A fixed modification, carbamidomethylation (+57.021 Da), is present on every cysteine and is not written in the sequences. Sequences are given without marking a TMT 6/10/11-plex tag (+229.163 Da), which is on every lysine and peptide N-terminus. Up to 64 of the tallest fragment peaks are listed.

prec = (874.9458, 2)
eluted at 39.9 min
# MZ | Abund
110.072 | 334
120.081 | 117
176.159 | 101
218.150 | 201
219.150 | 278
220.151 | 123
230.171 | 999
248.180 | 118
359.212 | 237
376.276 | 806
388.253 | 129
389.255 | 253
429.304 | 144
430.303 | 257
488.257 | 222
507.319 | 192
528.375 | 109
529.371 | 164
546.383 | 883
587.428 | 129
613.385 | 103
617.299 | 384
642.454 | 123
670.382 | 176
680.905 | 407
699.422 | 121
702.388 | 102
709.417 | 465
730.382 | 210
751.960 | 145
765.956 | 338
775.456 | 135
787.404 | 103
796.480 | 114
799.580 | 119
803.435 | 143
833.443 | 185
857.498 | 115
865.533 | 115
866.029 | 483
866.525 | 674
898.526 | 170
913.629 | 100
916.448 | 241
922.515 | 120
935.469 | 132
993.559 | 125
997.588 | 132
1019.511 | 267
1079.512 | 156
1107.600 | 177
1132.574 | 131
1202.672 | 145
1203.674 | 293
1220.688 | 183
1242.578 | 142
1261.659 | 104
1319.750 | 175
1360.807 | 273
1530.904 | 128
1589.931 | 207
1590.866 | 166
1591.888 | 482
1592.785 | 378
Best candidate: EEELGEYYMK
Estimated probability: 0.99
Alternative assignments: -
Modifications: only the fixed ones; Formula: C73[13C]8H123N13[15N]2O25S; Explained intensity: 30%; Bond coverage: 9 of 9; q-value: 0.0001; Source protein: Transcription elongation factor SPT5 (Supt5h, A0A8I5ZR84); Observed mass: 1747.877 Da
Annotated peaks:
- whole tag, 230.17
- b1, 359.21
- y1, 376.28
- b2, 488.26
- y2, 507.32
- b3, 617.30
- y3, 670.38
- a4, 702.39
- b4, 730.38
- b5, 787.40
- y4, 833.44
- b6, 916.45
- y6, 1019.51
- b7, 1079.51
- b8, 1242.58

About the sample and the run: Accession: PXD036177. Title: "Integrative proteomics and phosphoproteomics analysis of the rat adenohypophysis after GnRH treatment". Organism of origin: Rattus norvegicus. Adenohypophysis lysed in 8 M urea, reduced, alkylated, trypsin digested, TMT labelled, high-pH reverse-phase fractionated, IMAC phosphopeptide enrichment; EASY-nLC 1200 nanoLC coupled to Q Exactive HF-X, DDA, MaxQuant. Sample conditions: material: adenohypophysis; multiplexed conditions: negative control and GnRH (gonadorelin) treated. Proteins were cut into peptides with trypsin. Fragmentation method: HCD.